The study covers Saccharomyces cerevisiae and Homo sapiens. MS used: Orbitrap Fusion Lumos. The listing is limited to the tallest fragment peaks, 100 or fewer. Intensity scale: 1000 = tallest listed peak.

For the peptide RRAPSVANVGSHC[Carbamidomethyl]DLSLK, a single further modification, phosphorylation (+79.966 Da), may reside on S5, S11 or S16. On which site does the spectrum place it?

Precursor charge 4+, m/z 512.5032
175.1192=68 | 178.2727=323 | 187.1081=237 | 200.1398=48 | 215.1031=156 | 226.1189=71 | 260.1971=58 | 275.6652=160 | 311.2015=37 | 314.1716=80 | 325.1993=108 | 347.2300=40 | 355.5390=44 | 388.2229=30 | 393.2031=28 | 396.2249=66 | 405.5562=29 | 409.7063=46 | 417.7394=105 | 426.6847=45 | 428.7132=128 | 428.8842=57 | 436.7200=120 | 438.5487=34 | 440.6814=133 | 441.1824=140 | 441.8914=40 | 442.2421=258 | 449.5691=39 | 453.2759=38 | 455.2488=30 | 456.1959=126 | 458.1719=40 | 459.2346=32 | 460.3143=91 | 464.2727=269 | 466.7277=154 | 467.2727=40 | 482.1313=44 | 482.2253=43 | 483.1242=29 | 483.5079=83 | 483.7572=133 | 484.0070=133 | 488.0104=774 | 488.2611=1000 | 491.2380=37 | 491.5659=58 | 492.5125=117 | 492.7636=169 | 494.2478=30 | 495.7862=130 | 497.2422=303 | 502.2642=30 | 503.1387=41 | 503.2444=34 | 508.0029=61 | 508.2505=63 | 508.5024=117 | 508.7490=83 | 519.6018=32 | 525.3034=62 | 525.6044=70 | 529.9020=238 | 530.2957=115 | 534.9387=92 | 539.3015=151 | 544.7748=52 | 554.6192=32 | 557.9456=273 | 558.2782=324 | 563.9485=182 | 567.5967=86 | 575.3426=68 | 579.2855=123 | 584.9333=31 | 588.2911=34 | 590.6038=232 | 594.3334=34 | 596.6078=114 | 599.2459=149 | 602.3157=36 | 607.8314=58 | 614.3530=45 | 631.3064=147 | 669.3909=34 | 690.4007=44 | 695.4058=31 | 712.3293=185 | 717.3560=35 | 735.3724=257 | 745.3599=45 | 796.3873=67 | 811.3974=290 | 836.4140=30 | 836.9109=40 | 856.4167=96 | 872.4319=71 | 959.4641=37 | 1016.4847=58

The modified residue is S5: RRAPS[Phospho]VANVGSHC[Carbamidomethyl]DLSLK. The modification must be on S5, not on S11, to fit b8^2+ at 466.7277, y9^2+ at 508.7490 and y10^2+ at 558.2782. b14^3+ at 529.9020, y10^2+ at 558.2782 and y6 at 735.3724 can be matched with the modification on S5, but not with it on S16.

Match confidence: firm
Explained peaks: y2 = 260.1971 | b5-98^2+ = 275.6652 | b6-98^2+ = 325.1993 | y3 = 347.2300 | b7^2+ = 409.7063 | b8-98^2+ = 417.7394 | y7^2+ = 436.7200 | y4 = 460.3143 | b4-17 = 464.2727 | b8^2+ = 466.7277 | b9-98^2+ = 467.2727 | precursor-98^4+ = 488.0104 | precursor-98^4+ iso1 = 488.2611 | b10-98^2+ = 495.7862 | precursor-18^4+ = 508.0029 | precursor-17^4+ = 508.2505 | precursor-17^4+ iso1 = 508.5024 | y9^2+ = 508.7490 | b14^3+ = 529.9020 | b11-98^2+ = 539.3015 | b10^2+ = 544.7748 | y10^2+ = 558.2782 | b15^3+ = 567.5967 | y5 = 575.3426 | b11-18^2+ = 579.2855 | b11^2+ = 588.2911 | b16^3+ = 596.6078 | b12-98^2+ = 607.8314 | y6-18 = 717.3560 | y6 = 735.3724 | b14-98^2+ = 745.3599 | y7 = 872.4319 | y8 = 959.4641 | y9 = 1016.4847